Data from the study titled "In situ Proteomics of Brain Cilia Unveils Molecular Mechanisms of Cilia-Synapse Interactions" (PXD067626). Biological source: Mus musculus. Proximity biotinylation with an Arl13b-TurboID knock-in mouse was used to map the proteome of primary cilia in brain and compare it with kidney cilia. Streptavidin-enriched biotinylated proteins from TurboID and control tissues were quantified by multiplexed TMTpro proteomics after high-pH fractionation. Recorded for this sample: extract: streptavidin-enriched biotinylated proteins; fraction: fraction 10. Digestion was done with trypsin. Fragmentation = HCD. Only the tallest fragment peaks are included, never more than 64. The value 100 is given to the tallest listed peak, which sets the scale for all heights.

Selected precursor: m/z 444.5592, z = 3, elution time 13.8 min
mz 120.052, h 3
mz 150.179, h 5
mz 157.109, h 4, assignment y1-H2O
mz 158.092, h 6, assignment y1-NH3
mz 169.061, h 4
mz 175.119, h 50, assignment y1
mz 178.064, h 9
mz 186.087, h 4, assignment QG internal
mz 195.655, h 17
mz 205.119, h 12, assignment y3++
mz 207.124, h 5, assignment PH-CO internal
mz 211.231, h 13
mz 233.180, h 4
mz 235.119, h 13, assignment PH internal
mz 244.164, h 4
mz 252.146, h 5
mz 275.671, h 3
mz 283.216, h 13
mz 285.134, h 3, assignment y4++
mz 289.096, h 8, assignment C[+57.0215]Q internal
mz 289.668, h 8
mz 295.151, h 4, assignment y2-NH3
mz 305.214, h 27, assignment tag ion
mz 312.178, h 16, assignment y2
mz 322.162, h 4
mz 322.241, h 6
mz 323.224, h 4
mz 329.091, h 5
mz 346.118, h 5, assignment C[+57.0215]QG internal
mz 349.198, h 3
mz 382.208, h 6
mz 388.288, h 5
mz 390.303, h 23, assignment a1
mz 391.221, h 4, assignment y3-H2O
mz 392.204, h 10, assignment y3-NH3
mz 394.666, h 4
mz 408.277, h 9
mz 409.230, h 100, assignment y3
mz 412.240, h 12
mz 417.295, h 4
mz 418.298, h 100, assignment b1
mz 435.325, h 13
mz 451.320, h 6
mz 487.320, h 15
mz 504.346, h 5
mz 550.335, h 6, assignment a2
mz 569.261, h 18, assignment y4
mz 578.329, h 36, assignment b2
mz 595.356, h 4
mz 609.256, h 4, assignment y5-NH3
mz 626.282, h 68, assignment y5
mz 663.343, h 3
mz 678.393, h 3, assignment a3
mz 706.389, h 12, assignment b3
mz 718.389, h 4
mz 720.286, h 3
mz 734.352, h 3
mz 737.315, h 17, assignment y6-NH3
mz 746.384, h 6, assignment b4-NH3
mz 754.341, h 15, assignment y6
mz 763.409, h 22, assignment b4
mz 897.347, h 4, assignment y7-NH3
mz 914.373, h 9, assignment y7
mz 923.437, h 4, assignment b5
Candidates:
- [+304.2071]-IC[+57.0215]QGC[+57.0215]PHR, 99%
Modifications: a TMTpro tag on the N-terminus, carbamidomethylation on C2 and carbamidomethylation on C5
Molecular formula: C48[13C]7H91N17[15N]2O15S2
Theoretical neutral mass: 1330.6559 Da
Precursor error: -0.1 ppm
Matched intensity: 75%
Bond coverage: 7 of 7
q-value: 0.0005
Observed mass: 1330.656 Da